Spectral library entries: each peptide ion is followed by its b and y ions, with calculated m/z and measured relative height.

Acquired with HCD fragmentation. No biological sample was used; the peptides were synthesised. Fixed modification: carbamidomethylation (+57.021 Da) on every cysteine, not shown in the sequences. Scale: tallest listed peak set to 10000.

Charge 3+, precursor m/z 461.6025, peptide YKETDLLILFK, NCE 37
mass:147.113 h:5000 id:y1;
mass:260.678 h:100 id:y4++;
mass:292.166 h:1700 id:b2;
mass:294.181 h:10000 id:y2;
mass:319.145 h:300 id:b5++;
mass:407.265 h:5098 id:y3;
mass:421.208 h:1100 id:b3;
mass:520.349 h:4199 id:y4;
mass:522.256 h:700 id:b4;
mass:633.433 h:1200 id:y5;
mass:637.283 h:2500 id:b5;
mass:750.367 h:1400 id:b6;
mass:863.451 h:400 id:b7

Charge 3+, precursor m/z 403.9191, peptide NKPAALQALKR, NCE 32
mass:175.119 h:3201 id:y1;
mass:208.653 h:300 id:y3++;
mass:243.145 h:900 id:b2;
mass:244.171 h:500 id:y4++;
mass:298.182 h:100 id:b6++;
mass:303.214 h:1500 id:y2;
mass:308.200 h:400 id:y5++;
mass:362.211 h:100 id:b7++;
mass:364.742 h:800 id:y6++;
mass:400.261 h:1801 id:y7++;
mass:411.235 h:400 id:b4;
mass:416.298 h:2300 id:y3;
mass:435.780 h:2400 id:y8++;
mass:454.272 h:200 id:b9++;
mass:482.272 h:2500 id:b5;
mass:484.306 h:10000 id:y9++;
mass:487.335 h:6699 id:y4;
mass:548.353 h:200 id:y10++;
mass:595.356 h:800 id:b6;
mass:615.394 h:5801 id:y5;
mass:728.478 h:2700 id:y6;
mass:799.515 h:4700 id:y7;
mass:870.552 h:3401 id:y8

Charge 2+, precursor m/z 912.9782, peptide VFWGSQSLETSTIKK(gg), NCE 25
mass:247.144 h:1000 id:b2;
mass:261.156 h:1700 id:y1;
mass:389.251 h:2100 id:y2;
mass:433.223 h:700 id:b3;
mass:490.245 h:900 id:b4;
mass:502.335 h:500 id:y3;
mass:577.277 h:400 id:b5;
mass:603.382 h:600 id:y4;
mass:690.414 h:1100 id:y5;
mass:696.870 h:600 id:y12++;
mass:705.336 h:600 id:b6;
mass:789.910 h:10000 id:y13++;
mass:791.462 h:1899 id:y6;
mass:863.444 h:1600 id:y14++;
mass:920.505 h:3000 id:y7;
mass:1033.589 h:1500 id:y8;
mass:1120.621 h:2600 id:y9;
mass:1135.542 h:400 id:b10;
mass:1248.679 h:1000 id:y10;
mass:1335.711 h:1200 id:y11;
mass:1392.733 h:2700 id:y12;
mass:1578.812 h:1000 id:y13

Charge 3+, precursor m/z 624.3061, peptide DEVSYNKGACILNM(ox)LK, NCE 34
mass:147.113 h:1400 id:y1;
mass:245.077 h:10000 id:b2;
mass:260.197 h:800 id:y2;
mass:344.145 h:800 id:b3;
mass:407.232 h:500 id:y3;
mass:431.177 h:200 id:b4;
mass:454.241 h:100 id:y7++;
mass:521.275 h:1100 id:y4;
mass:582.317 h:800 id:y10++;
mass:634.359 h:1100 id:y5;
mass:639.339 h:1000 id:y11++;
mass:720.871 h:700 id:y12++;
mass:747.443 h:400 id:y6;
mass:764.387 h:2200 id:y13++;
mass:813.921 h:700 id:y14++;
mass:907.474 h:500 id:y7;
mass:978.511 h:200 id:y8;
mass:1035.533 h:1100 id:y9;
mass:1163.628 h:200 id:y10

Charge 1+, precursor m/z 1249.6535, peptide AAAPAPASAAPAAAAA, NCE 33
mass:143.081 h:400 id:b2;
mass:161.092 h:400 id:y2;
mass:214.119 h:1200 id:b3;
mass:303.166 h:500 id:y4;
mass:311.171 h:10000 id:b4;
mass:382.208 h:8901 id:b5;
mass:471.256 h:7002 id:y6;
mass:479.261 h:1600 id:b6;
mass:542.293 h:1600 id:y7;
mass:550.298 h:1300 id:b7;
mass:637.330 h:5200 id:b8;
mass:708.367 h:4800 id:b9;
mass:779.405 h:2300 id:b10;
mass:868.452 h:1000 id:y11;
mass:876.457 h:700 id:b11;
mass:947.495 h:700 id:b12;
mass:1018.532 h:300 id:b13;
mass:1036.542 h:500 id:y13;
mass:1089.569 h:200 id:b14

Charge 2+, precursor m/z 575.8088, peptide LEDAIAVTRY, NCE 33
mass:182.081 h:6699 id:y1;
mass:243.134 h:3501 id:b2;
mass:358.161 h:3601 id:b3;
mass:429.198 h:2000 id:b4;
mass:439.230 h:1100 id:y3;
mass:538.298 h:3000 id:y4;
mass:609.336 h:10000 id:y5;
mass:722.420 h:4600 id:y6;
mass:793.457 h:3601 id:y7;
mass:908.484 h:9102 id:y8;
mass:1037.526 h:1700 id:y9

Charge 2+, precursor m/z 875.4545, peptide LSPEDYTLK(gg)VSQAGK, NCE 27
mass:147.113 h:100 id:y1;
mass:201.123 h:100 id:b2;
mass:204.134 h:300 id:y2;
mass:275.171 h:500 id:y3;
mass:403.230 h:200 id:y4;
mass:490.262 h:1200 id:y5;
mass:542.246 h:200 id:b5;
mass:589.330 h:800 id:y6;
mass:662.349 h:100 id:y11++;
mass:705.309 h:200 id:b6;
mass:775.396 h:10000 id:y13++;
mass:806.357 h:100 id:b7;
mass:818.912 h:1100 id:y14++;
mass:831.468 h:1000 id:y7;
mass:919.441 h:200 id:b8;
mass:944.552 h:800 id:y8;
mass:1045.600 h:1000 id:y9;
mass:1161.579 h:200 id:b9;
mass:1208.663 h:800 id:y10;
mass:1260.647 h:300 id:b10;
mass:1323.690 h:700 id:y11;
mass:1452.733 h:100 id:y12;
mass:1549.786 h:300 id:y13

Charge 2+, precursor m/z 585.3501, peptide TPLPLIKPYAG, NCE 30
mass:147.076 h:300 id:y2;
mass:199.108 h:4199 id:b2;
mass:312.192 h:5000 id:b3;
mass:407.193 h:1600 id:y4;
mass:409.245 h:300 id:b4;
mass:429.758 h:5801 id:y8++;
mass:486.300 h:1600 id:y9++;
mass:512.315 h:300 id:b9++;
mass:522.329 h:300 id:b5;
mass:534.826 h:300 id:y10++;
mass:535.287 h:1600 id:y5;
mass:547.834 h:300 id:b10++;
mass:635.413 h:400 id:b6;
mass:648.372 h:1200 id:y6;
mass:761.456 h:1000 id:y7;
mass:763.508 h:100 id:b7;
mass:858.508 h:10000 id:y8;
mass:971.592 h:1200 id:y9;
mass:1023.624 h:100 id:b9

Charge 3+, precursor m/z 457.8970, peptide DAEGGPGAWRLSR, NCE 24
mass:187.071 h:2000 id:b2;
mass:316.114 h:400 id:b3;
mass:359.211 h:500 id:y5++;
mass:394.730 h:200 id:y6++;
mass:423.241 h:400 id:y7++;
mass:471.767 h:1100 id:y8++;
mass:500.278 h:1300 id:y9++;
mass:528.789 h:10000 id:y10++;
mass:593.310 h:7900 id:y11++

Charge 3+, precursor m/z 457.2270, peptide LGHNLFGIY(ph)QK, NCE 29
mass:147.113 h:500 id:y1;
mass:171.113 h:400 id:b2;
mass:211.611 h:100 id:b4++;
mass:268.153 h:200 id:b5++;
mass:275.171 h:700 id:y2;
mass:308.172 h:500 id:b3;
mass:316.146 h:700 id:y4++;
mass:344.657 h:400 id:y5++;
mass:418.191 h:500 id:y6++;
mass:422.215 h:2300 id:b4;
mass:518.201 h:7598 id:y3;
mass:535.299 h:3101 id:b5;
mass:628.795 h:400 id:y10++;
mass:631.285 h:1500 id:y4;
mass:682.367 h:500 id:b6;
mass:688.307 h:10000 id:y5;
mass:739.389 h:2100 id:b7;
mass:835.375 h:1000 id:y6;
mass:852.473 h:200 id:b8;
mass:948.459 h:100 id:y7;
mass:1062.502 h:200 id:y8

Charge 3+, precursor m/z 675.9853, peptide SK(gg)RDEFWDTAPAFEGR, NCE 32
mass:175.119 h:300 id:y1;
mass:232.140 h:500 id:y2;
mass:338.674 h:1500 id:y6++;
mass:361.183 h:200 id:y3;
mass:374.193 h:100 id:y7++;
mass:439.212 h:200 id:b6++;
mass:486.278 h:100 id:b3;
mass:508.251 h:800 id:y4;
mass:532.251 h:500 id:b7++;
mass:579.289 h:1100 id:y5;
mass:589.765 h:700 id:b8++;
mass:601.305 h:200 id:b4;
mass:640.289 h:400 id:b9++;
mass:675.807 h:300 id:b10++;
mass:676.341 h:10000 id:y6;
mass:730.348 h:800 id:b5;
mass:747.378 h:1000 id:y7;
mass:848.426 h:1100 id:y8;
mass:877.416 h:1200 id:b6;
mass:963.453 h:1000 id:y9;
mass:1063.496 h:400 id:b7;
mass:1149.532 h:200 id:y10;
mass:1178.522 h:600 id:b8;
mass:1279.570 h:100 id:b9;
mass:1350.607 h:400 id:b10

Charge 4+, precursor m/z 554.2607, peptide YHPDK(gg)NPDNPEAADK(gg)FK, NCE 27
mass:147.113 h:700 id:y1;
mass:294.181 h:2000 id:y2;
mass:301.130 h:9399 id:b2;
mass:326.177 h:400 id:y4++;
mass:361.695 h:1600 id:y5++;
mass:378.177 h:400 id:b5++;
mass:397.214 h:900 id:y6++;
mass:399.176 h:300 id:b9+++;
mass:435.199 h:1200 id:b6++;
mass:474.541 h:700 id:b11+++;
mass:510.261 h:3501 id:y8++;
mass:513.209 h:300 id:b4;
mass:536.319 h:2200 id:y3;
mass:541.239 h:1200 id:b8++;
mass:567.283 h:500 id:y9++;
mass:598.260 h:9199 id:b9++;
mass:646.786 h:3301 id:b10++;
mass:651.346 h:7202 id:y4;
mass:673.323 h:2400 id:y11++;
mass:711.308 h:3999 id:b11++;
mass:722.383 h:7002 id:y5;
mass:730.344 h:400 id:y12++;
mass:746.826 h:3401 id:b12++;
mass:782.345 h:600 id:b13++;
mass:793.420 h:10000 id:y6;
mass:839.858 h:400 id:b14++;
mass:869.390 h:1200 id:b6;
mass:922.463 h:800 id:y7;
mass:1019.516 h:1100 id:y8;
mass:1081.470 h:400 id:b8;
mass:1195.513 h:800 id:b9

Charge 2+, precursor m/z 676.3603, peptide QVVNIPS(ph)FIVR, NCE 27
mass:175.119 h:3301 id:y1;
mass:228.134 h:9702 id:b2;
mass:327.203 h:4500 id:b3;
mass:399.699 h:1100 id:y6++;
mass:441.246 h:2600 id:b4;
mass:554.330 h:3000 id:b5;
mass:798.391 h:10000 id:y6;
mass:911.475 h:1700 id:y7;
mass:1025.518 h:5698 id:y8;
mass:1124.586 h:6899 id:y9

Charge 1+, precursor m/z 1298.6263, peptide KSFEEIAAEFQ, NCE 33
mass:147.076 h:1300 id:y1;
mass:216.134 h:600 id:b2;
mass:294.145 h:2500 id:y2;
mass:363.203 h:1100 id:b3;
mass:423.187 h:400 id:y3;
mass:492.245 h:3000 id:b4;
mass:494.225 h:500 id:y4;
mass:565.262 h:400 id:y5;
mass:621.288 h:8101 id:b5;
mass:678.346 h:300 id:y6;
mass:734.372 h:10000 id:b6;
mass:805.409 h:8999 id:b7;
mass:807.388 h:200 id:y7;
mass:876.446 h:7002 id:b8;
mass:1005.489 h:7002 id:b9;
mass:1152.557 h:3000 id:b10